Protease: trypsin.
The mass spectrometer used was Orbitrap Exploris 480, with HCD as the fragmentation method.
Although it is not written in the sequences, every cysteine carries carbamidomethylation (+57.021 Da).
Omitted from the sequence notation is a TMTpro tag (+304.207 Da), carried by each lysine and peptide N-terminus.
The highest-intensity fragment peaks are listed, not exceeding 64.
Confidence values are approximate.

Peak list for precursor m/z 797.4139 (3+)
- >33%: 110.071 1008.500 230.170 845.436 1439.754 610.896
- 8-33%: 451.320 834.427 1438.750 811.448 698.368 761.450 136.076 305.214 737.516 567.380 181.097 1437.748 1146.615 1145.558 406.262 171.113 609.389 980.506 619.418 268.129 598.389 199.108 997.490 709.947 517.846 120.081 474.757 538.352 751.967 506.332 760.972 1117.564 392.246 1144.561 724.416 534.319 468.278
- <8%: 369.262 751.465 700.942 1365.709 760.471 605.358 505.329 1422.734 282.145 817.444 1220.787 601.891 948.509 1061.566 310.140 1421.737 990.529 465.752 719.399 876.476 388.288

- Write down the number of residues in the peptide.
  Peptide length = 15 residues.

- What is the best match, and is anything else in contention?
  YTEFYHVPTHSDASK
Confidence: secure
Lower-ranked matches: none

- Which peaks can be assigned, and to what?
  immonium H 110.071
b5+ 1008.500
b4+ 845.436
y1+ 451.320
y5+ 811.448
b3+ 698.368
immonium Y 136.076
intact tag 305.214
PT-H2O internal 181.097
y8+ 1146.615
b6+ 1145.558
PT-CO internal 171.113
y3+ 609.389
a5+ 980.506
PT internal 199.108
immonium F 120.081
y6++ 474.757
y2+ 538.352
a6+ 1117.564
y4+ 724.416
b1+ 468.278
y10-NH3+ 1365.709
a4+ 817.444
y6+ 948.509
y6-H2O++ 465.752
Further peaks fit a co-eluting peptide: TQANDYFK (2+), giving b2+ 534.319, y2+ 598.389, b3+ 605.358, b4+ 719.399, y3+ 761.450, b5+ 834.427, y4+ 876.476, b6+ 997.490, b7+ 1144.561